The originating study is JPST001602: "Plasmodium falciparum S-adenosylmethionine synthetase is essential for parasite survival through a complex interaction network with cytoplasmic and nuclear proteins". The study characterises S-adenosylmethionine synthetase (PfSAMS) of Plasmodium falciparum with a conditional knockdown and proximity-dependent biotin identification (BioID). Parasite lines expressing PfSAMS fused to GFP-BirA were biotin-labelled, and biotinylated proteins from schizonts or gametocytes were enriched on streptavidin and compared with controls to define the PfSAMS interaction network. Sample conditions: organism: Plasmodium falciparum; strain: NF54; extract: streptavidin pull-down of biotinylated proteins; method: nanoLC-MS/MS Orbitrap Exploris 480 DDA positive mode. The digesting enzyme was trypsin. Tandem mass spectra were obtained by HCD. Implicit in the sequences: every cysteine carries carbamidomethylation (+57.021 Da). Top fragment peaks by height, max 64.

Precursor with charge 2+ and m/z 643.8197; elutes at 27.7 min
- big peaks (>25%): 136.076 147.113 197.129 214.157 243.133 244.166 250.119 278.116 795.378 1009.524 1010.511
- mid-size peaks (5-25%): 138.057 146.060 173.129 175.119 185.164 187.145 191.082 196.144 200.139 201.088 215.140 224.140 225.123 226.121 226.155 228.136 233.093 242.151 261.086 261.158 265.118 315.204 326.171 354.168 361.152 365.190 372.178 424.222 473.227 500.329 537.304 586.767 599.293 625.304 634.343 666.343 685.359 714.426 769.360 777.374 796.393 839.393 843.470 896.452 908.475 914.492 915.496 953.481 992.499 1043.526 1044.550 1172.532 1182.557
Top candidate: NYTLEELYNK, 99%
PTMs: none | Molecular formula: C58H87N13O20 | Precursor error: +4.5 ppm | Bond coverage: 8 of 9 | Neutral mass: 1285.625 Da | Termini: one end was not made by the enzyme | Stretches of unproven order: N1-Y2
Fragment assignments: 136.076: immonium Y, 250.119: a2, 1009.524: y8, 147.113: y1, 197.129: int TL-H2O, 278.116: b2, 243.133: int LE, 795.378: y6, 908.475: y7, 261.158: y2, 424.222: y3, 354.168: int LEE-H2O, 215.140: int TL, 361.152: b3-H2O, 372.178: int LEE, 473.227: int TLEE, 666.343: y5, 261.086: b2-NH3, 537.304: y4, 777.374: y6-H2O, 187.145: int TL-CO, 225.123: int LE-H2O, 265.118: int YT, 992.499: y8-NH3